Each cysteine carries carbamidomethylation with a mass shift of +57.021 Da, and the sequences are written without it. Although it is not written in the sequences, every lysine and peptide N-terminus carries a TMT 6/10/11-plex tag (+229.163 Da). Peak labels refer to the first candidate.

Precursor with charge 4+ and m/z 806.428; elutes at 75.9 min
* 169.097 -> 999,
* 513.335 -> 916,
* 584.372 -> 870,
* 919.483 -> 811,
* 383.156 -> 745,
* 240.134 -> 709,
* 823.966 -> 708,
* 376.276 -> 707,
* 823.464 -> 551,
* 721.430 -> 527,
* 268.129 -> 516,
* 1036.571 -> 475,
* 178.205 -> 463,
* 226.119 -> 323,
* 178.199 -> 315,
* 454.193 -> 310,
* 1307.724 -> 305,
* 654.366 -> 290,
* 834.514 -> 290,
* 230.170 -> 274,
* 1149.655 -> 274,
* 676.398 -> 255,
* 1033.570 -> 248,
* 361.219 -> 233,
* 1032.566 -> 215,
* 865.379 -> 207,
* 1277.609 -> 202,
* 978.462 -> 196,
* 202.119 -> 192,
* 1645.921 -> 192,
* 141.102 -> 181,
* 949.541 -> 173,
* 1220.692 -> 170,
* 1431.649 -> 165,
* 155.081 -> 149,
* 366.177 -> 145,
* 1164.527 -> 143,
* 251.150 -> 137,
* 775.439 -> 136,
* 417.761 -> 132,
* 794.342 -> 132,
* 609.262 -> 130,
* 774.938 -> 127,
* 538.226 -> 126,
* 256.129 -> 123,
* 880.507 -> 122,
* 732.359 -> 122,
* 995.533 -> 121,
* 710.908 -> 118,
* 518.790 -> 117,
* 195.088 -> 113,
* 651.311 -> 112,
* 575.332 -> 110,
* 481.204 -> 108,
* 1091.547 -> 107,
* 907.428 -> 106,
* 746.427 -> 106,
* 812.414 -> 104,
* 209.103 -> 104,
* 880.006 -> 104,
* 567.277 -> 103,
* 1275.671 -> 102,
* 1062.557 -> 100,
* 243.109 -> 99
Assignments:
m/z 376.28: y1
m/z 513.34: y2
m/z 584.37: y3
m/z 721.43: y4
m/z 361.22: y4²⁺
m/z 834.51: y5
m/z 417.76: y5²⁺
m/z 949.54: y6
m/z 1036.57: y7
m/z 518.79: y7²⁺
m/z 1149.66: y8
m/z 575.33: y8²⁺
m/z 1220.69: y9
m/z 1307.72: y10
m/z 654.37: y10²⁺
m/z 710.91: y11²⁺
m/z 746.43: y12²⁺
m/z 774.94: y13²⁺
m/z 1645.92: y14
m/z 823.46: y14²⁺
m/z 880.01: y15²⁺
m/z 226.12: PGA internal
m/z 366.18: HLD internal
m/z 481.20: HLDD internal
m/z 230.17: tag ion
m/z 775.44: y13²⁺ iso1
m/z 823.97: y14²⁺ iso1
m/z 880.51: y15²⁺ iso1
Top hit: ADALANAAGHLDDLPGALSALSDLHAHK 90%
Mods: only the fixed ones
Elemental formula: C135[13C]8H230N38[15N]2O44
Theoretical neutral mass: 3221.7199 Da
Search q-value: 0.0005
Measured neutral mass: 3221.683 Da
Stretches of unproven order: A1-D13

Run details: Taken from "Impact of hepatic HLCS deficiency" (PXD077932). Taxon: Mus musculus. Recorded for this sample: run type: fraction series; material: liver; genotype: Hlcs floxed; time: 24 h fasted; tmt mix: eGFP-injected control and iCre-injected Hlcs liver knockout; fraction: 6. The proteins had been digested by trypsin. Fragment spectra were generated by HCD and measured on Orbitrap Fusion Lumos.